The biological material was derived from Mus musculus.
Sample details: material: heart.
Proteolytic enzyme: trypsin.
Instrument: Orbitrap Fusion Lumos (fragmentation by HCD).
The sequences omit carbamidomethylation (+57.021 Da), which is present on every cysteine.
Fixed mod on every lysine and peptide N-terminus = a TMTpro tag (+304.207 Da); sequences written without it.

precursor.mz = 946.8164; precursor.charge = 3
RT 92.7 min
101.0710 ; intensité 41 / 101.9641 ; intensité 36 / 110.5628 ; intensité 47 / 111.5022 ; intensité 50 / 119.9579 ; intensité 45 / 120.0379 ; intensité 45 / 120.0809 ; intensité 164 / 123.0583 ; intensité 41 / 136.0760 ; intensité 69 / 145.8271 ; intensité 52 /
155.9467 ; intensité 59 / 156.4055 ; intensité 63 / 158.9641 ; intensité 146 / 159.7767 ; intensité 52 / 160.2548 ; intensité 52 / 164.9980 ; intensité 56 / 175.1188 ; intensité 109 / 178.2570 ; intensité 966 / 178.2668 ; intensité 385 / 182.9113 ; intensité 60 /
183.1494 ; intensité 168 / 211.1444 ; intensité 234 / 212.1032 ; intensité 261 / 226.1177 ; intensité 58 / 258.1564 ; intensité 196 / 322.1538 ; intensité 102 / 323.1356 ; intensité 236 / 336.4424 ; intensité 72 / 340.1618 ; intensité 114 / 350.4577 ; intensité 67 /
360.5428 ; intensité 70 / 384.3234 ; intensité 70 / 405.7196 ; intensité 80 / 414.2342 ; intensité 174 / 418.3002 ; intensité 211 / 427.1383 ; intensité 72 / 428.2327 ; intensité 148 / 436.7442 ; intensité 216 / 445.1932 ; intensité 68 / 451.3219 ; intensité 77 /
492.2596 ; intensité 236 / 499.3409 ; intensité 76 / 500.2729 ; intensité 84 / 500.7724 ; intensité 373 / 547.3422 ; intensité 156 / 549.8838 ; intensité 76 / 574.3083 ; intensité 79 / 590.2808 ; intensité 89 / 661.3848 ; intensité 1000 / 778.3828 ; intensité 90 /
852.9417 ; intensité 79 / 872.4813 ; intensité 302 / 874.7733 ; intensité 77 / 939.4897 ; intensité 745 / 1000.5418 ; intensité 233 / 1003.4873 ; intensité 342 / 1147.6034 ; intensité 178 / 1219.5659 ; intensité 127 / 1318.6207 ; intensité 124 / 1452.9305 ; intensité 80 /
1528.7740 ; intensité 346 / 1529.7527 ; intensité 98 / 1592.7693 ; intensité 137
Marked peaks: y1 +R 175.12, y2 +M(+15.99) 322.15, y6 778.38, y8 +PQ 1003.49, y10 +TD 1219.57, y13 +PLY 1592.77, b1 +I 418.30, b2 +E 547.34, b3 +N 661.38, b5 +PN 872.48, b6 +Q 1000.54, b7 +F 1147.60, y2-CH4SO 258.16, y8-CH4SO 939.49, y13-CH4SO 1528.77, int PNQ 340.16, int PLYTD 590.28, imm(Q) 101.07, imm(F) 120.08, imm(Y) 136.08
Suggested sequence: IENPNQFVPLYTDPQEVLDM(+15.99)R, probability 0.99
Modifications: oxidation on M20
Theoretical neutral mass: 2837.4230 Da
Precursor mass error: +1.5 ppm
Bond coverage: 12 of 20
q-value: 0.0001
Taxon: Mus musculus
Measured neutral mass: 2837.427 Da